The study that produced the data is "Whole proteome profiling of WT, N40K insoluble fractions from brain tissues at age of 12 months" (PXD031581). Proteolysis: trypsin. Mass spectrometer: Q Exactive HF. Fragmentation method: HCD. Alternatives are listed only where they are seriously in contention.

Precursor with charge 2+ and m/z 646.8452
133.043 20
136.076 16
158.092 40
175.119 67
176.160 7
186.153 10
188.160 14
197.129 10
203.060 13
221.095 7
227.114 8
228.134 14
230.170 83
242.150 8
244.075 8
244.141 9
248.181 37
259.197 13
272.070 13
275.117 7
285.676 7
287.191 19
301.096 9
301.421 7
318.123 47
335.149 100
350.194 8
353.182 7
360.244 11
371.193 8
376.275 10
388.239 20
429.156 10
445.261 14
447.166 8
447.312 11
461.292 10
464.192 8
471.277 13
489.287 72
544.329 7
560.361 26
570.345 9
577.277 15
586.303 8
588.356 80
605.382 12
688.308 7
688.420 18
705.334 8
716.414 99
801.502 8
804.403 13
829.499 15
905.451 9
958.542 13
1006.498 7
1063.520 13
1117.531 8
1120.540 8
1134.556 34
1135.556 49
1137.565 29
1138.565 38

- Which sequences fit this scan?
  {"[+229.1629]-GTTVQLEC[+57.0215]R": "99%"}

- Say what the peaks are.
  335.149 -> y2+, 716.414 -> b5+, 230.170 -> cleaved tag, 588.356 -> b4+, 489.287 -> b3+, 175.119 -> y1+, 318.123 -> y2-NH3+, 158.092 -> y1-NH3+, 560.361 -> a4+, 388.239 -> b2+, 133.043 -> imm C(cam), 287.191 -> b1+, 688.420 -> a5+, 829.499 -> b6+, 577.277 -> y4+, 228.134 -> VQ internal, 958.542 -> b7+, 471.277 -> b3-H2O+, 804.403 -> y6+, 259.197 -> a1+, 360.244 -> a2+, 461.292 -> a3+, 905.451 -> y7+, 570.345 -> b4-H2O+, 447.166 -> y3-NH3+, 464.192 -> y3+, 242.150 -> QL internal, 705.334 -> y5+, 801.502 -> a6+, 371.193 -> QLE internal, 688.308 -> y5-NH3+, 353.182 -> QLE-H2O internal, 1006.498 -> y8+

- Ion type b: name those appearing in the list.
  b1, b2, b3, b4, b5, b6 and b7.